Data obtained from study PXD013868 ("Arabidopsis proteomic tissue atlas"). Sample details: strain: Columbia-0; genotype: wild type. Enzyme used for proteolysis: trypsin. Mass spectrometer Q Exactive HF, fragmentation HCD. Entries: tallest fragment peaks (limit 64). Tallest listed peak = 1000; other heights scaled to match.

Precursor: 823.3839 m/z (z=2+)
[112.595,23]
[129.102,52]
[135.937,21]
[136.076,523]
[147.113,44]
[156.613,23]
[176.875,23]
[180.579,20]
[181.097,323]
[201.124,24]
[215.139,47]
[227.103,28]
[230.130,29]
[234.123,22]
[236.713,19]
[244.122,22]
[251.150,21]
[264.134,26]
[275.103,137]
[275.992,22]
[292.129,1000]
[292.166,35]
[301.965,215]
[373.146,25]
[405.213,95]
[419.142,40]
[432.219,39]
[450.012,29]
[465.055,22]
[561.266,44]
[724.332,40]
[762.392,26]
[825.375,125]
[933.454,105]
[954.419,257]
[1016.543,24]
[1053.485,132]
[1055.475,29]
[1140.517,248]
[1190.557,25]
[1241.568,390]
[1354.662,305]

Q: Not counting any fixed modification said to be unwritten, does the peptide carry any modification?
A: No modifications to list.

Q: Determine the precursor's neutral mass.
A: 1644.753 Da, found by subtracting 1.00728 from the m/z and multiplying the difference by 2.

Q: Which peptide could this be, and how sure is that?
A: YQITSVETYEQER [very likely]

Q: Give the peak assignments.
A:
432.219 → y3 +QER
561.266 → y4 +E
724.332 → y5 +Y
825.375 → y6 +T
954.419 → y7 +E
1053.485 → y8 +V
1140.517 → y9 +S
1241.568 → y10 +T
1354.662 → y11 +I
292.129 → b2 +YQ
405.213 → b3 +I
275.103 → b2-17
264.134 → a2
215.139 → internal IT
136.076 → Imm-Y

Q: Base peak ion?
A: The ion observed at m/z 292.129 is b2. It represents the first 2 residues (YQ), charge 1+.

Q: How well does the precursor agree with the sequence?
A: Theory gives m/z 823.3888; the error is then -6.0 ppm.

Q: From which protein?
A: Uncharacterized protein At2g20950 (At2g20950, Q9SKR6), residues 376 to 388; the same sequence is also encoded elsewhere (other genes: 2).

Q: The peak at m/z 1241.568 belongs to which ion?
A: It is y10 at m/z 1241.568: the last 10 residues (TSVETYEQER), charge 1+.